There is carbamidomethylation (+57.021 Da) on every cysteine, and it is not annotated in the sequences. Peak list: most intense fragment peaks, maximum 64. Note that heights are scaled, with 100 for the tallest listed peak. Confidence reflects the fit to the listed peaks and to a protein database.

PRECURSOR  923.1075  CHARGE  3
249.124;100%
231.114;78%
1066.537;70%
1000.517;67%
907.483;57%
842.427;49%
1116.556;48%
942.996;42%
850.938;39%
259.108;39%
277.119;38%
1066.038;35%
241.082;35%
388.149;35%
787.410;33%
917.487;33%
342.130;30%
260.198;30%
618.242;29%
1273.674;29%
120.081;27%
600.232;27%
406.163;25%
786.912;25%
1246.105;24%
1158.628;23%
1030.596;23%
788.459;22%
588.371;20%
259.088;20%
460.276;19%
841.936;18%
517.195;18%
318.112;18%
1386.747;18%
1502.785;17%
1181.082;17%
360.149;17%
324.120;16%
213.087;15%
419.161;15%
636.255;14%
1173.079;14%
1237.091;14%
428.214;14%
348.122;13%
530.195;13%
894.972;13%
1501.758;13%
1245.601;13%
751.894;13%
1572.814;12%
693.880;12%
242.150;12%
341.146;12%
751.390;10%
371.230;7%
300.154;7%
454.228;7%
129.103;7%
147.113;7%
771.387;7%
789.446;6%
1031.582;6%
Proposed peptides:
- EFEETMDALQADIDQLEAEKAELK isolated at M+1: 90%
Formula: C118H188N28O46S
Cleavages seen: 20 of 23
From protein: Dynactin subunit 1 (DCTN1, Q14203)
Observed mass: 2766.301 Da (M+1 peak)
Order not shown by the fragments: E1-F2, A18-E19, A21-E22
Peak identities:
249.124;100% a(2)
231.114;78% none
1066.537;70% y(19)++ isotope
1000.517;67% y(18)++
907.483;57% y(16)++
842.427;49% y(15)-NH3++
1116.556;48% y(20)++
942.996;42% y(17)++
850.938;39% y(15)++
259.108;39% b(2)-H2O
277.119;38% b(2)
1066.038;35% y(19)++
241.082;35% none
388.149;35% b(3)-H2O
787.410;33% y(14)++ isotope
917.487;33% y(8)
342.130;30% none
260.198;30% y(2)
618.242;29% b(5)-H2O
1273.674;29% y(11)
120.081;27% imm F
600.232;27% none
406.163;25% b(3)
786.912;25% y(14)++
1246.105;24% y(22)++ isotope
1158.628;23% y(10)
1030.596;23% y(9)
788.459;22% y(7)
588.371;20% y(5)
259.088;20% none
460.276;19% y(4)
841.936;18% y(15)-H2O++
517.195;18% b(4)-H2O
318.112;18% internal MDA
1386.747;18% y(12)
1502.785;17% none
1181.082;17% y(21)++
360.149;17% none
324.120;16% none
213.087;15% none
419.161;15% internal TMDA
636.255;14% b(5)
1173.079;14% none
1237.091;14% y(22)-NH3++
428.214;14% internal DALQ
348.122;13% internal TMD
530.195;13% none
894.972;13% none
1501.758;13% y(13)
1245.601;13% y(22)++
751.894;13% y(13)++ isotope
1572.814;12% y(14)
693.880;12% y(12)++
242.150;12% internal LQ
341.146;12% none
751.390;10% y(13)++
371.230;7% y(3)-H2O
300.154;7% internal DAL
454.228;7% none
129.103;7% y(1)-H2O
147.113;7% y(1)
771.387;7% none
789.446;6% none
1031.582;6% none

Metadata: Sample species: Homo sapiens. Cleavage enzyme: trypsin. These are HCD spectra.